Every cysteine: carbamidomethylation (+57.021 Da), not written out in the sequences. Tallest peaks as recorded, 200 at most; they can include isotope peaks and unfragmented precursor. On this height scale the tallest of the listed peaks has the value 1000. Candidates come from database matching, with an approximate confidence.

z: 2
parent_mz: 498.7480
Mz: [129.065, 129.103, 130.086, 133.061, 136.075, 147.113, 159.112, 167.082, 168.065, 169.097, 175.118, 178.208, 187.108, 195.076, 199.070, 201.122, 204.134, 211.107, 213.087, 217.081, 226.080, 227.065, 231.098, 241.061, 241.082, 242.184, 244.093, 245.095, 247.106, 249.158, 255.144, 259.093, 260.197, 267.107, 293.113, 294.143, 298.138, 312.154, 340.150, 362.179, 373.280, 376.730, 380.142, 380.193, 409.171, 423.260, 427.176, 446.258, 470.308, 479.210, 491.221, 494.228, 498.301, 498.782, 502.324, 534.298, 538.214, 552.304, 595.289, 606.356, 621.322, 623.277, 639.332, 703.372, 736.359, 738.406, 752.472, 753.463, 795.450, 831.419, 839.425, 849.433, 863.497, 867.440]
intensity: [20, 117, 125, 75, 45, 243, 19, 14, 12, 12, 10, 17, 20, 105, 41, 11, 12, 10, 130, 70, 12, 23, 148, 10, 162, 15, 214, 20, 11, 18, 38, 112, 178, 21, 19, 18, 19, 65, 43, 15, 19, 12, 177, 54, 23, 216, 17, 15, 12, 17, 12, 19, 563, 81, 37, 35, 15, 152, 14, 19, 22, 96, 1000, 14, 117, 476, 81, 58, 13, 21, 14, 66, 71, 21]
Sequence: EEVSEYLK
Match confidence: 99%
Alternatives: nothing close
Elemental formula: C44H69N9O17; Mass error: +0.3 ppm; Cleavages seen: 7 of 7; Neutral mass: 995.481 Da; Order not fixed by the main ion series: none
Fragment annotation: y1-H2O at 129.103, y1-NH3 at 130.086, imm Y at 136.075, y1 at 147.113, internal VS-CO at 159.112, internal VS-H2O at 169.097, internal VS at 187.108, internal SE-H2O at 199.070, internal SE at 217.081, a2 at 231.098, b2-H2O at 241.082, y2-H2O at 242.184, b2 at 259.093, y2 at 260.197, internal EY at 293.113, b3-H2O at 340.150, internal SEY at 380.142, y3 at 423.260, b4-H2O at 427.176, internal VSEY at 479.210, y4-H2O at 534.298, y4 at 552.304, y5-H2O at 621.322, y5 at 639.332, y6 at 738.406, y7-H2O at 849.433, y7 at 867.440

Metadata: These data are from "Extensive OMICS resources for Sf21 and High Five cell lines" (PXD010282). The study's record names Spodoptera frugiperda and Trichoplusia ni. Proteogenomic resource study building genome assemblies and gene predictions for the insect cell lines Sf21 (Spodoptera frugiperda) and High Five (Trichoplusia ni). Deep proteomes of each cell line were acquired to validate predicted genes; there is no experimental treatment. Conditions of this sample: strain: High Five; material: cells; extract: tryptic peptides, high pH reversed-phase prefractionated; method: MaxQuant Andromeda peak list, HCD FTMS. Enzyme used for proteolysis: trypsin. Fragment peaks have been charge-reduced to 1+ wherever their charge could be determined.